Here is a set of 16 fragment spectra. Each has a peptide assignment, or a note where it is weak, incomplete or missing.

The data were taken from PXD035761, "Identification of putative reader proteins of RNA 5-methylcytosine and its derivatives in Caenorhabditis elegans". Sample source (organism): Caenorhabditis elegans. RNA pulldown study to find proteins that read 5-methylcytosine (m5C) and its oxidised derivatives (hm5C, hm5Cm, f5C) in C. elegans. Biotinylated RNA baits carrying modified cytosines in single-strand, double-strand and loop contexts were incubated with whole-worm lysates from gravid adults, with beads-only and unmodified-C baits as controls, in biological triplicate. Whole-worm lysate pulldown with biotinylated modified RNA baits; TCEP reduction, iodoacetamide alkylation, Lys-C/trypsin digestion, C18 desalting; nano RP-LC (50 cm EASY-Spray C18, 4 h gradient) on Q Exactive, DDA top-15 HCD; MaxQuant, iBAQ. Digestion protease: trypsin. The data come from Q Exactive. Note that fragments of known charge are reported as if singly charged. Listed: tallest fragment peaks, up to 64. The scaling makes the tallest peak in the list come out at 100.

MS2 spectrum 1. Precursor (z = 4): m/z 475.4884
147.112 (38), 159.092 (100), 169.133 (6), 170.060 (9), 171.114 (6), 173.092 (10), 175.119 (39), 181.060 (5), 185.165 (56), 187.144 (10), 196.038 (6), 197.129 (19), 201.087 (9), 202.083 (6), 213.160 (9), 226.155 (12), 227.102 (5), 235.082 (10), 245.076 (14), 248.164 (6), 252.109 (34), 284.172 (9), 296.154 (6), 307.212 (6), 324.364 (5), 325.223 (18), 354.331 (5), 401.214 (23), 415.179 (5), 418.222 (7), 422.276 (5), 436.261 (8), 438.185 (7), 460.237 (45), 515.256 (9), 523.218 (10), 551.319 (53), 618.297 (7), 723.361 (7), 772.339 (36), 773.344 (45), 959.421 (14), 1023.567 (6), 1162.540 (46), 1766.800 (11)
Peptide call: KPVPEWC(+57.02)DEAVKPSEK (prob. 90%)
Calculated mass: 1897.9244 Da
Taxon: Caenorhabditis elegans
Ions assigned: 147.112 y1, 159.092 immonium W, 169.133 PV-28 internal, 171.114 AV internal, 173.092 y3-18^2, 197.129 PV internal, 201.087 EA internal, 226.155 b2, 227.102 PE internal, 245.076 DE internal, 307.212 b3-18, 325.223 b3, 415.179 DEAV internal, 422.276 b4, 460.237 y4, 551.319 b5, 1162.540 y10

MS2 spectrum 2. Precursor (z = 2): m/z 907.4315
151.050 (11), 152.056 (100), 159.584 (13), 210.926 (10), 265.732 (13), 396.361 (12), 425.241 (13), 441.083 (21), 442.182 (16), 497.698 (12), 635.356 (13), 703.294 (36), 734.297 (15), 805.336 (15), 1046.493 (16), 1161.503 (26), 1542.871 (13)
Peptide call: (-17.03)-QTVIDLDQLAC(+57.02)DFHR (prob. 90%)
Calculated mass: 1812.8465 Da
Taxon: Caenorhabditis elegans
Ions assigned: 425.241 b4, 734.297 y5, 805.336 y6, 1046.493 y8, 1161.503 y9

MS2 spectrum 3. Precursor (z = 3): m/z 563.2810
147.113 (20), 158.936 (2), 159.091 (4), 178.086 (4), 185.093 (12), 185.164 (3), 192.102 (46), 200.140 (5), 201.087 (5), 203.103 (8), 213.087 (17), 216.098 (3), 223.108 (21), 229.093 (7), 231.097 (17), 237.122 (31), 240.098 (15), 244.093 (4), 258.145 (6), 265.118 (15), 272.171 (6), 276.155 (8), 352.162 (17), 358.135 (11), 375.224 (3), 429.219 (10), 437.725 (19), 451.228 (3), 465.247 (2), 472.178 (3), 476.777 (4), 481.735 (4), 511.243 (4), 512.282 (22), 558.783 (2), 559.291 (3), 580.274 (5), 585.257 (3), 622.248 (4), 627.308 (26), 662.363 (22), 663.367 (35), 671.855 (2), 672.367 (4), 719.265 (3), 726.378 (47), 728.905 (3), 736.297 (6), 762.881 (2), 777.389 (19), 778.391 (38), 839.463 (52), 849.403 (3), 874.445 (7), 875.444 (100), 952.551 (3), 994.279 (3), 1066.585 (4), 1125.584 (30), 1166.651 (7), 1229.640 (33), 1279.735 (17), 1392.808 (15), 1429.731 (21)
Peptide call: YTNNENILVDHVEK (prob. 99%)
Calculated mass: 1686.8213 Da
Taxon: Caenorhabditis elegans
Ions assigned: 147.113 y1, 237.122 a2, 258.145 y2-18, 265.118 b2, 276.155 y2, 352.162 VDH internal, 358.135 NNE internal, 375.224 y3, 451.228 VDHV internal, 465.247 LVDH internal, 472.178 NNEN internal, 476.777 y8^2, 512.282 y4, 622.248 b5, 627.308 y5, 719.265 b6-17, 726.378 y6, 736.297 b6, 762.881 y13^2, 839.463 y7, 952.551 y8, 1066.585 y9

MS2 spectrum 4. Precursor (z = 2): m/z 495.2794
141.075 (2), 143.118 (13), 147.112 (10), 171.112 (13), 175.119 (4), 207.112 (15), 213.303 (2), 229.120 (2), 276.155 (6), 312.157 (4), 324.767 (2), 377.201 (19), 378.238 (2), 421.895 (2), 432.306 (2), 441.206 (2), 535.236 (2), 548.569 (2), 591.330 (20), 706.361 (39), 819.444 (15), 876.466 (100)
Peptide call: IGIDTLTEK (prob. 99%)
Calculated mass: 988.5441 Da
Taxon: Caenorhabditis elegans
Ions assigned: 143.118 a2, 147.112 y1, 171.112 b2, 229.120 ID internal, 276.155 y2, 377.201 y3, 591.330 y5, 706.361 y6, 819.444 y7, 876.466 y8

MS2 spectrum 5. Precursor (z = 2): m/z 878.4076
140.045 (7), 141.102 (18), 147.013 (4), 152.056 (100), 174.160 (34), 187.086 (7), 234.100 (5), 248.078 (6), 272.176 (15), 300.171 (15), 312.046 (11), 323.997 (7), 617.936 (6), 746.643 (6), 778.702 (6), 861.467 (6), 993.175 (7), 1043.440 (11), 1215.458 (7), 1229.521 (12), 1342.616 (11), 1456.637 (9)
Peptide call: IWNLDASDEATTYEK (prob. 90%)
Calculated mass: 1754.7999 Da
Taxon: Caenorhabditis elegans
Ions assigned: 272.176 a2, 300.171 b2, 1043.440 y9, 1229.521 y11, 1342.616 y12, 1456.637 y13

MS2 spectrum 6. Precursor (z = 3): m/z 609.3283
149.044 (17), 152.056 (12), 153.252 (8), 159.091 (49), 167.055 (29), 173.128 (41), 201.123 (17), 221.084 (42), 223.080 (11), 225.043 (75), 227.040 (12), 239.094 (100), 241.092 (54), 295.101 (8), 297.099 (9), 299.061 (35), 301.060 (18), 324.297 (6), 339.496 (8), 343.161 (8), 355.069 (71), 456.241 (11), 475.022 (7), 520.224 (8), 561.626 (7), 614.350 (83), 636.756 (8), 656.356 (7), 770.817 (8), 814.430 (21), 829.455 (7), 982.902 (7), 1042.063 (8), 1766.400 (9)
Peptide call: TVVNELVAWAEPGLEAK (prob. 90%)
Calculated mass: 1824.9622 Da
Taxon: Caenorhabditis elegans
Ions assigned: 159.091 immonium W, 173.128 a2, 201.123 b2, 343.161 VNE internal, 614.350 y6, 656.356 b6, 814.430 y8

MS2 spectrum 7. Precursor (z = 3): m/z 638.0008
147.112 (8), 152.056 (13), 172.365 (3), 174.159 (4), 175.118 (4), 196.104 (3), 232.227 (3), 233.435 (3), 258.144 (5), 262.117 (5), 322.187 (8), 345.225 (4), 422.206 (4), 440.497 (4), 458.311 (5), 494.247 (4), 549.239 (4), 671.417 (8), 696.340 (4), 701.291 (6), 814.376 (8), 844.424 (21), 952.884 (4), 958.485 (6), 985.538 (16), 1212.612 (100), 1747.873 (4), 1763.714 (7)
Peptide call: EERDGNIIDAQNVIGIR (prob. 90%)
Calculated mass: 1910.9810 Da
Taxon: Caenorhabditis elegans
Ions assigned: 175.118 y1, 345.225 y3, 458.311 y4, 671.417 y6, 701.291 b6, 814.376 b7, 985.538 y9

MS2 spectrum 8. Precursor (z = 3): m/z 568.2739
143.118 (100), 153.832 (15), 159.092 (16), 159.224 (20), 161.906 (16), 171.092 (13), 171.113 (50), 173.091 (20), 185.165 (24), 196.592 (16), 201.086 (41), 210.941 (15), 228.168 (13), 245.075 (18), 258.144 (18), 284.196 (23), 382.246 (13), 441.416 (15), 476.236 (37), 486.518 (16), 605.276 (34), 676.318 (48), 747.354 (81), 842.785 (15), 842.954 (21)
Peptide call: AVIVEDEAEAAEAEEK (prob. 90%)
Calculated mass: 1701.7945 Da
Taxon: Caenorhabditis elegans
Ions assigned: 143.118 a2, 171.113 b2, 173.091 EA-28 internal, 201.086 EA internal, 245.075 ED internal, 258.144 y2-18, 284.196 b3, 476.236 y4, 605.276 y5, 676.318 y6, 747.354 y7

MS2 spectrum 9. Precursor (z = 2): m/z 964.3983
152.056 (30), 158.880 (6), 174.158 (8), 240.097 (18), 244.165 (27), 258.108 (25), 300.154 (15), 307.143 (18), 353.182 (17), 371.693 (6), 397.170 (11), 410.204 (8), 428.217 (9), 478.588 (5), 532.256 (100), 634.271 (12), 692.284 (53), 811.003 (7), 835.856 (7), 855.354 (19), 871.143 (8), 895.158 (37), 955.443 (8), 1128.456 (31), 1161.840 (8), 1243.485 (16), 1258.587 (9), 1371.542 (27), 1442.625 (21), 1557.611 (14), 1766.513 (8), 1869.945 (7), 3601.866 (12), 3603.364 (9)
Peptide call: EQLGEQDSWYC(+57.02)PQC(+57.02)K (prob. 99%)
Calculated mass: 1926.7876 Da
Taxon: Caenorhabditis elegans
Ions assigned: 240.097 b2-18, 258.108 b2, 300.154 LGE internal, 307.143 y2, 353.182 b3-18, 410.204 b4-18, 428.217 b4, 532.256 y4, 692.284 y5, 835.856 y13^2, 855.354 y6, 1128.456 y8, 1243.485 y9, 1371.542 y10, 1557.611 y12

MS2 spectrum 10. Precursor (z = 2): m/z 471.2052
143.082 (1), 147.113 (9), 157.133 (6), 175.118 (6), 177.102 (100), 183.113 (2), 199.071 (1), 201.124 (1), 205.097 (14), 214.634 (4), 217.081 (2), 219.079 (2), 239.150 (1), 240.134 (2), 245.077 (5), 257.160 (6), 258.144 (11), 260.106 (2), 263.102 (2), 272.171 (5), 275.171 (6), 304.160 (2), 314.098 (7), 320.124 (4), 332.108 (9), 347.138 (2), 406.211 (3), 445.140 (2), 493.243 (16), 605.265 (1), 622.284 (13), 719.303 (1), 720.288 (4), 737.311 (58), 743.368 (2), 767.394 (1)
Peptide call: GFDESMQK (prob. 99%)
Calculated mass: 940.3960 Da
Taxon: Caenorhabditis elegans
Ions assigned: 147.113 y1, 177.102 a2, 199.071 ES-18 internal, 205.097 b2, 217.081 ES internal, 219.079 SM internal, 245.077 DE internal, 257.160 y2-18, 258.144 y2-17, 260.106 MQ internal, 263.102 FD internal, 275.171 y2, 314.098 DES-18 internal, 320.124 b3, 332.108 DES internal, 347.138 SMQ internal, 406.211 y3, 493.243 y4, 605.265 y5-17, 622.284 y5, 719.303 y6-18, 720.288 y6-17, 737.311 y6

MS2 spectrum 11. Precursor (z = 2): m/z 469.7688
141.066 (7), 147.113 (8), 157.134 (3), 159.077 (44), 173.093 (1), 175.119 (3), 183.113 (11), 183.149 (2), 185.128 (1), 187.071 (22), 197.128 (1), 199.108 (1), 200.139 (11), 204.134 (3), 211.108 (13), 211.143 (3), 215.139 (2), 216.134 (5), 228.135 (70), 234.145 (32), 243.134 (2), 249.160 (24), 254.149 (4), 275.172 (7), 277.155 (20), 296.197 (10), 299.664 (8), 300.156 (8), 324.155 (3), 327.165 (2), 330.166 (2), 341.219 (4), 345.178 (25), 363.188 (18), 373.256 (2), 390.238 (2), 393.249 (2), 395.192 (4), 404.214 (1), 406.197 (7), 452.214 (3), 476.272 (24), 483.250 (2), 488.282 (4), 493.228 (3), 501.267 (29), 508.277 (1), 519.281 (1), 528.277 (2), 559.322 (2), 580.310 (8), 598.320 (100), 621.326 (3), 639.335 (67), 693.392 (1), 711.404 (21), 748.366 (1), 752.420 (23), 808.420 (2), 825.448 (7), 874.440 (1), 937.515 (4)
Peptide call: LNLPPEAGK (prob. 99%)
Calculated mass: 937.5233 Da
Taxon: Caenorhabditis elegans
Ions assigned: 147.113 y1, 183.149 LP-28 internal, 200.139 a2, 204.134 y2, 211.108 b2-17, 211.143 LP internal, 228.135 b2, 275.172 y3, 299.664 y6^2, 324.155 PPE internal, 341.219 b3, 395.192 PPEA internal, 404.214 y4, 452.214 PPEAG internal, 501.267 y5, 580.310 y6-18, 598.320 y6, 693.392 y7-18, 711.404 y7, 808.420 y8-17, 825.448 y8

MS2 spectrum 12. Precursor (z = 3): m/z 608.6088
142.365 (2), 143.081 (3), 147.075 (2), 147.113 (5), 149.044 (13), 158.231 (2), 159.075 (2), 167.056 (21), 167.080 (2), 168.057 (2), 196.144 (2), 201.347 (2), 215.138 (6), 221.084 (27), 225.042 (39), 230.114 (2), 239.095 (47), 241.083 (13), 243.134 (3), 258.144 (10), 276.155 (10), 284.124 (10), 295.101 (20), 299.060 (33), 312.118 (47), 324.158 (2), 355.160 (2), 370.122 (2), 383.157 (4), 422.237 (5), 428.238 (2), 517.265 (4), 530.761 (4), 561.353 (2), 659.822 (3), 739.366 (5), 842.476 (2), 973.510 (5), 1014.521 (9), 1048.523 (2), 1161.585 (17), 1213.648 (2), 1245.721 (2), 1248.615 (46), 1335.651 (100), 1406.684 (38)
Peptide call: TGAFC(+57.02)GSDEKTPAPEEK (prob. 90%)
Calculated mass: 1822.8043 Da
Taxon: Caenorhabditis elegans
Ions assigned: 147.113 y1, 159.075 b2, 230.114 b3, 258.144 y2-18, 276.155 y2

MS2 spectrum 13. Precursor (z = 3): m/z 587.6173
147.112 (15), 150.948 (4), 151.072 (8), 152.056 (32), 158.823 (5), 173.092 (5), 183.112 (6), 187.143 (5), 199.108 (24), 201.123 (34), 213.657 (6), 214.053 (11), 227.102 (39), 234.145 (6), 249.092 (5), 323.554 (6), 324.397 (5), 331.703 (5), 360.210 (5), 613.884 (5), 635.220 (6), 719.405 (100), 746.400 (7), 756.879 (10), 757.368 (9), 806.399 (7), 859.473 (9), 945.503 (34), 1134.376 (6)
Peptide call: TM(+15.99)VDEILHNEESLSK (prob. 90%)
Calculated mass: 1759.8298 Da
Taxon: Caenorhabditis elegans
Ions assigned: 147.112 y1, 234.145 y2, 249.092 b2, 756.879 y13^2, 806.399 y7

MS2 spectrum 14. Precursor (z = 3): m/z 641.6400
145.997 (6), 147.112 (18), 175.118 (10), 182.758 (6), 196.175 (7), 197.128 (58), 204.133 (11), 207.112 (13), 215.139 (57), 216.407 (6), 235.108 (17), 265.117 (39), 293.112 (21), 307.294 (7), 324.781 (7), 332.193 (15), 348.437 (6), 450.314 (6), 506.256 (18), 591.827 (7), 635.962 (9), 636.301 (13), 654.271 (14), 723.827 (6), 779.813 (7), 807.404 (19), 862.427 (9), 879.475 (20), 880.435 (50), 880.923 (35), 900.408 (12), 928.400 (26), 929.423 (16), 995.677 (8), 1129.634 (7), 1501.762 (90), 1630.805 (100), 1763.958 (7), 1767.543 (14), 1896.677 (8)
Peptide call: YEEGFDRHELEMVLR (prob. 90%)
Calculated mass: 1921.8992 Da
Taxon: Caenorhabditis elegans
Ions assigned: 175.118 y1, 265.117 a2, 293.112 b2, 591.827 y9^2, 635.962 parent-17^3, 636.301 parent-17^3 iso1, 807.404 y13-17^2, 880.435 y14^2, 1501.762 y12, 1630.805 y13

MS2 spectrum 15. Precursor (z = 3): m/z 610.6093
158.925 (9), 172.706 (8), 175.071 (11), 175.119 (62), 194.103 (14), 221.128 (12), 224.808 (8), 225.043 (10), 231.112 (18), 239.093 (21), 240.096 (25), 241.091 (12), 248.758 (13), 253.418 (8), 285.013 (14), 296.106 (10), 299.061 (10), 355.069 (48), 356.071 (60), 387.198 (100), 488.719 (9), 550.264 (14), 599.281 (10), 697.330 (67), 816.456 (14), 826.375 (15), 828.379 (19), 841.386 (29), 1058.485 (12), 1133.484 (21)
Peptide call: SSTFRDFYEFYPDR (prob. 99%)
Calculated mass: 1828.8057 Da
Taxon: Caenorhabditis elegans
Ions assigned: 175.071 b2, 175.119 y1, 194.103 y3^2, 387.198 y3, 550.264 y4, 697.330 y5, 826.375 y6, 828.379 y12^2, 841.386 b7, 1133.484 b9

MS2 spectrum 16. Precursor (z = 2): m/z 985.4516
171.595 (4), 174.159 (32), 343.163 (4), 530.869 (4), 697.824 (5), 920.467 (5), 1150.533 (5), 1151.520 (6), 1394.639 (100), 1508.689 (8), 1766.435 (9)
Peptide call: ASTTTNPFDDDEVTTISR (prob. 60%)
Ions assigned: 343.163 b4-18, 697.824 y12^2, 920.467 y8, 1150.533 y10, 1394.639 y12, 1508.689 y13